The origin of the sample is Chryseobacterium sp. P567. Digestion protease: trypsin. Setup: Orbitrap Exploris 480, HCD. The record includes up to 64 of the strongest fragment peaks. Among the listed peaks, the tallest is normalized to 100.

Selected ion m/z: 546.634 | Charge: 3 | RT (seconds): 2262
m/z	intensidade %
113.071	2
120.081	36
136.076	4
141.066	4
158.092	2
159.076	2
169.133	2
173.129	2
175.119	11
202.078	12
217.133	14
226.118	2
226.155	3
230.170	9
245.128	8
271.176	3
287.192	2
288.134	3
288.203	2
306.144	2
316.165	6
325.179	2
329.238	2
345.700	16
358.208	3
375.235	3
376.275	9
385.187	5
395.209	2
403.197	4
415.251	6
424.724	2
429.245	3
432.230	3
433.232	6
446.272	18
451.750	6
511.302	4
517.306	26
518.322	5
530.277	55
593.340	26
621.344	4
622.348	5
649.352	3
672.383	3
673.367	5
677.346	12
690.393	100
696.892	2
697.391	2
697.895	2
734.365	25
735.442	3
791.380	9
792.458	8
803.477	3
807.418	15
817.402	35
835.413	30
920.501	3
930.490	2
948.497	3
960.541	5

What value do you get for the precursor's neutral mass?
1636.880 Da, i.e. (m/z − 1.00728) × 3.

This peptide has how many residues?
The peptide has 13 residues.

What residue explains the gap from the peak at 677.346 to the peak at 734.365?
The spacing comes out at 57.019. That corresponds to glycine (G), residue mass 57.021.

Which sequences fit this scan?
(tmt)-GQDFGTIPFASIR
Conf.: high
Next best: none close

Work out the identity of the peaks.
120.081 immonium F, 141.066 internal GT-18, 158.092 y1-17, 159.076 internal GT, 175.119 y1, 217.133 internal PF-28, 230.170 whole tag, 245.128 internal PF, 271.176 y2-17, 287.192 b1, 288.134 internal FGT-18, 288.203 y2, 306.144 internal FGT, 316.165 internal PFA, 345.700 y6^2+, 358.208 y3-17, 375.235 y3, 403.197 internal PFAS, 415.251 b2, 429.245 y4-17, 446.272 y4, 530.277 b3, 593.340 y5, 649.352 a4, 672.383 y6-18, 673.367 y6-17, 677.346 b4, 690.393 y6, 734.365 b5, 803.477 y7, 807.418 a6, 817.402 b6-18, 835.413 b6, 920.501 a7, 930.490 b7-18, 948.497 b7

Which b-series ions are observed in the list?
b1, b2, b3, b4, b5, b6 and b7.

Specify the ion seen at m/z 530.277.
The peak at m/z 530.277 is b3: the first 3 residues (GQD), charge 1+.